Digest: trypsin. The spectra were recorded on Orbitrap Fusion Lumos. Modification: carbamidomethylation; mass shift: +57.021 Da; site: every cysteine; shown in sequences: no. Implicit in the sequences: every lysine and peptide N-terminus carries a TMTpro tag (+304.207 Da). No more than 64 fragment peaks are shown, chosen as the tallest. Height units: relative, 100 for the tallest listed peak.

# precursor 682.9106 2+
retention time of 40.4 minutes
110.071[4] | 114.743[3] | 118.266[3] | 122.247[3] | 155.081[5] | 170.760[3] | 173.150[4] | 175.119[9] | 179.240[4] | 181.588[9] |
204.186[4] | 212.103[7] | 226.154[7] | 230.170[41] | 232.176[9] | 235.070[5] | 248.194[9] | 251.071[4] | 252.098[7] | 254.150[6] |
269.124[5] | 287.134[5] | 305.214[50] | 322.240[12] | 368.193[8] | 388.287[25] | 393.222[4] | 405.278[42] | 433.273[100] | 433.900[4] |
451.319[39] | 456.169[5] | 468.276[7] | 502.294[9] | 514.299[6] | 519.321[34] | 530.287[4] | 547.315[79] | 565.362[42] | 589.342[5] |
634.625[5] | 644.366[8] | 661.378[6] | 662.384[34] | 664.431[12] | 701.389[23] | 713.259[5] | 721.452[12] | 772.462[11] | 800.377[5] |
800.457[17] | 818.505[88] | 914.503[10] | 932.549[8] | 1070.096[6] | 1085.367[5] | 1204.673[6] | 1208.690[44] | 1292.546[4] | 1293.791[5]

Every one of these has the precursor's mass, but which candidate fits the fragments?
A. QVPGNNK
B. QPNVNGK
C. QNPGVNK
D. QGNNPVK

Answer: C
Matched b and y ions stand at 6 for A, 6 for B, 12 for C and 4 for D.

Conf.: 99%
What each peak is: internal PG at 155.08, internal NP at 212.10, internal PGV at 254.15, internal NPG at 269.12, whole tag at 305.21, internal NPGV at 368.19, a1 at 405.28, b1 at 433.27, y1 at 451.32, a2 at 519.32, b2-NH3 at 530.29, b2 at 547.32, y2 at 565.36, b3 at 644.37, y3 at 664.43, b4 at 701.39, y4 at 721.45, a5 at 772.46, b5 at 800.46, y5 at 818.51, b6 at 914.50, y6 at 932.55